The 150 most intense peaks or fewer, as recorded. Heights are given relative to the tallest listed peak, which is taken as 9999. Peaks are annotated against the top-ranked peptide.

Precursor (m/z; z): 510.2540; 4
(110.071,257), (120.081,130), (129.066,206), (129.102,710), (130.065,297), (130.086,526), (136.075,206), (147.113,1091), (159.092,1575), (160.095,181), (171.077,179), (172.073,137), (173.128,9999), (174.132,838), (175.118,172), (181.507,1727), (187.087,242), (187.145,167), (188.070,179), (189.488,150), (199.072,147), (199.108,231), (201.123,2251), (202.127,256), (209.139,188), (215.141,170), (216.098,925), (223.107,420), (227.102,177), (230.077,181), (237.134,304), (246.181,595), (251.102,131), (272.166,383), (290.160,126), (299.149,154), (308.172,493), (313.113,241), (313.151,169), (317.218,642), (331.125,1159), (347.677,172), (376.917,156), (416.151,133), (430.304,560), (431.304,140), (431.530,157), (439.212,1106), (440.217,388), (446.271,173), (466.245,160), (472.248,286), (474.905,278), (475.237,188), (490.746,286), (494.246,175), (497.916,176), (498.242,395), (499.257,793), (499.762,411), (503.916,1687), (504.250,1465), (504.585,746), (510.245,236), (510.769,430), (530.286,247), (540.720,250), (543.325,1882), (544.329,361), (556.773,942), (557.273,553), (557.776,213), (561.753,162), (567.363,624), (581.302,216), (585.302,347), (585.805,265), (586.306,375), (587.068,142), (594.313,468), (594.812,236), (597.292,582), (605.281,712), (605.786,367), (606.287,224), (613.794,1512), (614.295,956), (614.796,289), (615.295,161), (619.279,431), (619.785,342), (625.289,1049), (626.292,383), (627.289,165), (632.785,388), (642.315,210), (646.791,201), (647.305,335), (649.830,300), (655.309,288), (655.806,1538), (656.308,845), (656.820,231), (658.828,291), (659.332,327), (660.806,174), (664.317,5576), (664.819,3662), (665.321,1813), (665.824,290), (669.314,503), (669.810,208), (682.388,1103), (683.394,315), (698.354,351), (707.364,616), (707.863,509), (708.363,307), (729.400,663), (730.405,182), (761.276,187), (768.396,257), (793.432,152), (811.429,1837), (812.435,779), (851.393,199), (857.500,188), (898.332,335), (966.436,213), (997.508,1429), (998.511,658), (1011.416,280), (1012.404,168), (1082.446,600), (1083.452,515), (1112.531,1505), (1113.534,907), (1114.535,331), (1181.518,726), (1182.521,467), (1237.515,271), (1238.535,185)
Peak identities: y1 +R 175.12 | y4 +TAV 446.27 | y5 +P 543.33 | y5++ 272.17 | y6 +W 729.40 | y7 +K 857.50 | y9++ +SD 530.29 | y10++ +Q 594.31 | y11++ +E 658.83 | y12++ +P 707.36 | b2 +HV 237.13 | b3 +A 308.17 | b4 +M 439.21 | b5 +W 625.29 | b5++ 313.15 | b7 +PE 851.39 | b10 +QSD 1181.52 | b11++ +K 655.31 | y10-H2O++ 585.30 | y11-H2O++ 649.83 | y12-H2O++ 698.35 | b3-H2O 290.16 | b11-NH3++ 646.79 | a2 209.14 | a5 597.29 | immonium H 110.07 | immonium W 159.09 | immonium W 13C 160.10 | b4 13C 440.22 | y5 13C 544.33 | y10-H2O++ 13C 585.81 | y10-H2O++ 13C2 586.31 | y10++ 13C 594.81 | b5 13C 626.29 | y11++ 13C 659.33 | y12++ 13C 707.86 | y12++ 13C2 708.36 | y6 13C 730.41 | b10 13C 1182.52
Likeliest peptide: HVAMWPEQSDKWPTAVR (confidence 0.99)
Modified residues: none
Chemical formula: C92H136N26O25S
Mass error: -1.1 ppm
Explained intensity: 20%
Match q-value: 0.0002
Neutral mass: 2036.987 Da
Residues the ladder does not order: H1-V2, S9-D10, T14-V16

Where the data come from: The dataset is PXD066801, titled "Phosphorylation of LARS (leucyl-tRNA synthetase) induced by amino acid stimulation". In terms of species, the sample is from Homo sapiens. Experimental condition: strain: HEK293T; material: cells; genotype: overexpression of FLAG-tagged LARS; extract: anti-FLAG affinity purification, in-gel digest of LARS band. Digestion of the proteins employed trypsin. Acquisition was done on Orbitrap Eclipse.